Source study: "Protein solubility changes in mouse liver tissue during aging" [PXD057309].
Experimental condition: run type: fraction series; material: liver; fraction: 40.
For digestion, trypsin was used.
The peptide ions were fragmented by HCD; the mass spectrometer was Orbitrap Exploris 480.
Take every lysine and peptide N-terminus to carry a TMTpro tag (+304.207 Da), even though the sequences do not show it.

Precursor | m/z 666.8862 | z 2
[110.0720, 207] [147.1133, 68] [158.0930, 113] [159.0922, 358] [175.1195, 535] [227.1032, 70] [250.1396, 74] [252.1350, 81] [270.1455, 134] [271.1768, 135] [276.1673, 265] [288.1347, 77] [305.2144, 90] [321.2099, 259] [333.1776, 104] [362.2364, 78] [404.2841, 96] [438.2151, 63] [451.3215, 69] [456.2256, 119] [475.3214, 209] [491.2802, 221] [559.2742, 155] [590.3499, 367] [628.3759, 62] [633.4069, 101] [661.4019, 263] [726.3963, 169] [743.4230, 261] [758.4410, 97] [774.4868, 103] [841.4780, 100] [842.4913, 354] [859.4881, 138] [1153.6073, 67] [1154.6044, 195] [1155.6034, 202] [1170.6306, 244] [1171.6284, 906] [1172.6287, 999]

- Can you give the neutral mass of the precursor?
  Subtract 1.00728 from the m/z and multiply the result by 2: 1331.758 Da.

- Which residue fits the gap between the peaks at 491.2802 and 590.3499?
  Measured gap 99.0697 versus residue mass 99.0684: a match to valine (V).

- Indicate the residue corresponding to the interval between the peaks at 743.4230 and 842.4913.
  The match is valine (V): gap 99.0683, residue mass 99.0684.

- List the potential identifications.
  1. GEVPATWLR, 99%

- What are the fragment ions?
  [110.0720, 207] [?] [147.1133, 68] [?] [158.0930, 113] [y1-NH3] [159.0922, 358] [imm. W] [175.1195, 535] [y1] [227.1032, 70] [?] [250.1396, 74] [?] [252.1350, 81] [internal-PAT-H2O] [270.1455, 134] [internal-PAT] [271.1768, 135] [y2-NH3] [276.1673, 265] [?] [288.1347, 77] [?] [305.2144, 90] [cleaved tag] [321.2099, 259] [?] [333.1776, 104] [?] [362.2364, 78] [b1] [404.2841, 96] [?] [438.2151, 63] [?] [451.3215, 69] [?] [456.2256, 119] [internal-PATW] [475.3214, 209] [?] [491.2802, 221] [b2] [559.2742, 155] [?] [590.3499, 367] [b3] [628.3759, 62] [?] [633.4069, 101] [?] [661.4019, 263] [?] [726.3963, 169] [y6-NH3] [743.4230, 261] [y6] [758.4410, 97] [b5] [774.4868, 103] [?] [841.4780, 100] [b6-H2O] [842.4913, 354] [y7] [859.4881, 138] [b6] [1153.6073, 67] [?] [1154.6044, 195] [?] [1155.6034, 202] [?] [1170.6306, 244] [?] [1171.6284, 906] [?] [1172.6287, 999] [?]

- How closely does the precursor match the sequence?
  The deviation from the calculated m/z of 666.8834 is +4.2 ppm.